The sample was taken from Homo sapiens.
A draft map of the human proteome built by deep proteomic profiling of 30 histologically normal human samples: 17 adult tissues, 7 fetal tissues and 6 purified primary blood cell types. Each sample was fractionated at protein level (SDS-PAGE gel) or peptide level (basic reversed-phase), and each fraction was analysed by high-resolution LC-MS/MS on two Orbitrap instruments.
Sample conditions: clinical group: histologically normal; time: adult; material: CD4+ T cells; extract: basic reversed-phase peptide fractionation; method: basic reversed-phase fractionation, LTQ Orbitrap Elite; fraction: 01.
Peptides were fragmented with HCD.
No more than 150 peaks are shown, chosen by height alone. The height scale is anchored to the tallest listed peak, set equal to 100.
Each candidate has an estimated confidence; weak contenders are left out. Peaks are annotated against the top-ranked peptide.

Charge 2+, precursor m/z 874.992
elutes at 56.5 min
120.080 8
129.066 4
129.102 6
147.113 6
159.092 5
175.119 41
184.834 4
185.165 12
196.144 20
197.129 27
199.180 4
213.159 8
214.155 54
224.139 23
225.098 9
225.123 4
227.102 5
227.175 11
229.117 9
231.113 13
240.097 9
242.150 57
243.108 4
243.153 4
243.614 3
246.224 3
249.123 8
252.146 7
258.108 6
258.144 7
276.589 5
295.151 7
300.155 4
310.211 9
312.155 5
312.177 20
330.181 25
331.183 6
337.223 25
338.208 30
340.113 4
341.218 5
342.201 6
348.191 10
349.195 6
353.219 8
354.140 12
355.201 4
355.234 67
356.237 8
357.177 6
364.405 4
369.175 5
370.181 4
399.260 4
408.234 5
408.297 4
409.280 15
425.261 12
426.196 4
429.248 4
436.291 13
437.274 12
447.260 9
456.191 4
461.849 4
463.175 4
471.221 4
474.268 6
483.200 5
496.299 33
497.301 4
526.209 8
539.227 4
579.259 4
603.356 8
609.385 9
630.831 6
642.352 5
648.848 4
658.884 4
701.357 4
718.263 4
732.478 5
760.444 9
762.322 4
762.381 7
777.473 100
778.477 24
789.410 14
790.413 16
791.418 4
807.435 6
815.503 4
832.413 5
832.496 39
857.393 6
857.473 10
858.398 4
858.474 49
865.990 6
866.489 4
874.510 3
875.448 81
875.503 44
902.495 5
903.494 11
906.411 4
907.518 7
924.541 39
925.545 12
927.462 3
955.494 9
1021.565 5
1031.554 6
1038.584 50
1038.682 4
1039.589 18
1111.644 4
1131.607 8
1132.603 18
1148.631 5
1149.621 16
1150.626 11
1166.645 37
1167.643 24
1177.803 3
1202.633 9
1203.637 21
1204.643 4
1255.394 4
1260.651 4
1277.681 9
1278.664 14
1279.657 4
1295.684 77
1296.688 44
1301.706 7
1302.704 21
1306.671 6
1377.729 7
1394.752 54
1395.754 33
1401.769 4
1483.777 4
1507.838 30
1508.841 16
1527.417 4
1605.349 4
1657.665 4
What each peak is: 175.12 (y1); 312.18 (y2); 425.26 (y3); 496.30 (y4); 609.39 (y5); 777.47 (y7); 924.54 (y8); 1038.58 (y9); 1166.65 (y10); 1295.68 (y11); 1394.75 (y12); 1507.84 (y13); 242.15 (b2); 355.23 (b3); 295.15 (y2-NH3); 408.23 (y3-NH3); 760.44 (y7-NH3); 907.52 (y8-NH3); 1021.57 (y9-NH3); 1149.62 (y10-NH3); 1277.68 (y11-H2O); 1278.66 (y11-NH3); 1377.73 (y12-NH3); 224.14 (b2-H2O); 225.12 (b2-NH3); 337.22 (b3-H2O); 338.21 (b3-NH3); 436.29 (b4-H2O); 437.27 (b4-NH3); 807.44 (b7-H2O); 955.49 (b8-NH3); 214.16 (a2); 865.99 (prec-H2O^2); 185.17 (internal-LV-CO); 199.18 (internal-LL-CO); 213.16 (internal-LV); 227.18 (internal-LL); 229.12 (internal-VE); 240.10 (internal-EQ-H2O); 243.11 (internal-QN); 258.11 (internal-EQ); 342.20 (internal-LVE); 353.22 (internal-PAIA); 357.18 (internal-VEQ); 429.25 (internal-FPAI); 471.22 (internal-VEQN); 120.08 (Imm-F); 243.15 (b2+i); 356.24 (b3+i); 497.30 (y4+i); 778.48 (y7+i); 866.49 (prec-H2O^2+i); 925.55 (y8+i); 1039.59 (y9+i); 1150.63 (y10-NH3+i); 1167.64 (y10+i); 1279.66 (y11-NH3+i); 1296.69 (y11+i); 1395.75 (y12+i); 1508.84 (y13+i)
Rank 1: QLLVEQNFPAIAIHR
Confidence in the match: 0.99
Modifications: none
Chemical formula: C80H129N23O21
Calculated mass: 1747.9733 Da
Bonds covered: 12 of 14
Precursor neutral mass: 1747.969 Da
Order not shown by the fragments: Q1-L2, P9-A10
Probable co-eluting peptide: FTVVVATQLPESTSLR (2+, m/z 874.48): 249.12 (b2); 348.19 (b3); 447.26 (b4); 789.41 (y7); 902.50 (y8); 1131.61 (y10); 1202.63 (y11); 1301.71 (y12)